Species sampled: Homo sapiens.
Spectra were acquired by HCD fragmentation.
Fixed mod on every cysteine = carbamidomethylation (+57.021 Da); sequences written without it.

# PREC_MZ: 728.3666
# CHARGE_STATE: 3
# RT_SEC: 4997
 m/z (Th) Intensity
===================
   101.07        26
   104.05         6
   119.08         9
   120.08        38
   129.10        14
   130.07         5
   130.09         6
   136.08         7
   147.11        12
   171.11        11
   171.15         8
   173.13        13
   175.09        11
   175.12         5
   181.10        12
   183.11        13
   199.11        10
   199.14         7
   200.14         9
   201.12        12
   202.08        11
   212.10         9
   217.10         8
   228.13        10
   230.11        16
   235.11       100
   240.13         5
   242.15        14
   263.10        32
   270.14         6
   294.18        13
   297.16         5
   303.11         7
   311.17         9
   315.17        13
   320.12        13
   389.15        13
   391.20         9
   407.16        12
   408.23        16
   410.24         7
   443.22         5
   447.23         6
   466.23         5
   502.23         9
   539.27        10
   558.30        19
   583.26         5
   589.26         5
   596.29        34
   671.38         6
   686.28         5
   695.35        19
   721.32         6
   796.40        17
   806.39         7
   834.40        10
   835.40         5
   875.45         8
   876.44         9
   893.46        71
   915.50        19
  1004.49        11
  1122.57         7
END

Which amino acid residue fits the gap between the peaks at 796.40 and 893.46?
Observed 97.06, residue mass 97.05, matched to proline (P).

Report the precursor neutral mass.
Multiplying (m/z − 1.00728) by 3 gives a neutral mass of 2182.078 Da.

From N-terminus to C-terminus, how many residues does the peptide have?
20 amino acid residues.

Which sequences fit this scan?
DFGSLSNLQVTQPTVGMNFK
ID confidence: 0.99

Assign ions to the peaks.
101.07 [imm. Q]; 104.05 [imm. M]; 120.08 [imm. F]; 129.10 [y1-H2O]; 130.09 [y1-NH3]; 147.11 [y1]; 171.11 [int. PT-CO]; 173.13 [int. SL-CO]; 181.10 [int. PT-H2O]; 183.11 [int. SL-H2O]; 199.11 [int. PT]; 200.14 [int. NL-CO]; 201.12 [int. SL]; 202.08 [int. SN]; 212.10 [int. TQ-H2O]; 228.13 [int. NL]; 230.11 [int. TQ]; 235.11 [a2]; 242.15 [int. LQ]; 263.10 [b2]; 294.18 [y2]; 297.16 [int. LSN-H2O]; 303.11 [int. GMN]; 315.17 [int. LSN]; 320.12 [b3]; 389.15 [b4-H2O]; 391.20 [y3-NH3]; 407.16 [b4]; 408.23 [y3]; 443.22 [int. SNLQ]; 447.23 [y8^2+]; 502.23 [b5-H2O]; 539.27 [y4]; 589.26 [b6-H2O]; 596.29 [y5]; 695.35 [y6]; 721.32 [b7]; 796.40 [y7]; 834.40 [b8]; 875.45 [y8-H2O]; 876.44 [y8-NH3]; 893.46 [y8]; 1004.49 [y9-NH3]